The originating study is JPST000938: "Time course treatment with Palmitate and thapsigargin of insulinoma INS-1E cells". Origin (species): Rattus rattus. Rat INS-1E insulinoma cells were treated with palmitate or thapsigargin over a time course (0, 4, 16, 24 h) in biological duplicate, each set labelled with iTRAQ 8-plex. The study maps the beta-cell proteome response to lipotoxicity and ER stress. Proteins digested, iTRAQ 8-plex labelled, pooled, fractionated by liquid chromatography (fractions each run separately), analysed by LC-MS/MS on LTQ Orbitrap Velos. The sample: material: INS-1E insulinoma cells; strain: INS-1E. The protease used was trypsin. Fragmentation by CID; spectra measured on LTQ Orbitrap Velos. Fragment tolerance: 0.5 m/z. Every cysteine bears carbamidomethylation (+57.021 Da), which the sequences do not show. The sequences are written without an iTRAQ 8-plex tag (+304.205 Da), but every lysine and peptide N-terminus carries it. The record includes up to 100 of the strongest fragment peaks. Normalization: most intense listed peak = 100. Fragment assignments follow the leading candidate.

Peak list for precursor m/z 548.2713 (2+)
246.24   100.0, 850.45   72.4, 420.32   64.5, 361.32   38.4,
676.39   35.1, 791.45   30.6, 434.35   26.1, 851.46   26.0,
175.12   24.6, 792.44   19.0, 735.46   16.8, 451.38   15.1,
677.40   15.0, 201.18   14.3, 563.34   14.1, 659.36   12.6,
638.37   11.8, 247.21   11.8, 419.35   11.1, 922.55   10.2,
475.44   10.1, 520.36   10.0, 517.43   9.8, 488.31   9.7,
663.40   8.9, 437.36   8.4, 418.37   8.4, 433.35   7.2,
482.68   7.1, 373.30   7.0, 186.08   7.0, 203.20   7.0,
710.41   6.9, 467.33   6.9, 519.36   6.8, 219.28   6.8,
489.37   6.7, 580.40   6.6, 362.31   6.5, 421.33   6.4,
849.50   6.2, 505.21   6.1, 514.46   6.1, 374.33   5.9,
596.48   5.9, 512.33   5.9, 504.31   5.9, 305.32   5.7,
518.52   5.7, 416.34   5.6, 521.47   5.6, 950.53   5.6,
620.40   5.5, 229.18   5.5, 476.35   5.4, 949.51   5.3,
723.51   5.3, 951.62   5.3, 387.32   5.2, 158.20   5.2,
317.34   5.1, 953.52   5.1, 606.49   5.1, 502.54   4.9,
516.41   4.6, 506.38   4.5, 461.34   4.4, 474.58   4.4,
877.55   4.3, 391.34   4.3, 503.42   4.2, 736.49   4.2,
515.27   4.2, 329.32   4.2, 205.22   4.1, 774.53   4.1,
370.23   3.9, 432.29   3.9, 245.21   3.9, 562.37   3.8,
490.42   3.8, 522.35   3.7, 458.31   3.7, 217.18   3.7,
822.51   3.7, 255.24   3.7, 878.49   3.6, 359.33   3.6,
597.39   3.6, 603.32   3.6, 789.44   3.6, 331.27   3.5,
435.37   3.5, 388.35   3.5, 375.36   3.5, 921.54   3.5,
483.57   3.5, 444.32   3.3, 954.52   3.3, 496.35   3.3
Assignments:
m/z 175.12: y1 +R
m/z 246.24: y2 +A
m/z 361.32: y3 +D
m/z 418.37: y4 +G
m/z 676.39: y7 +GNS
m/z 420.32: b1 +D
m/z 735.46: b5
m/z 850.45: b6 +D
m/z 921.54: b7 +A
m/z 158.20: y1-NH3
m/z 229.18: y2-NH3
m/z 488.31: y5-NH3
m/z 659.36: y7-NH3
m/z 563.34: a3
m/z 362.31: y3 iso1
m/z 421.33: b1 iso1
m/z 677.40: y7 iso1
m/z 736.49: b5 iso1
m/z 851.46: b6 iso1
Plausible peptides:
1. DGNSGDAR | 98%
PTMs: only the fixed ones | Precursor mass error: +1.9 ppm | Matched intensity: 47% | Protein: Immunity-related GTPase Q (Irgq, A0ABK0M2S5) | Residues whose order the peaks leave open: G2-S4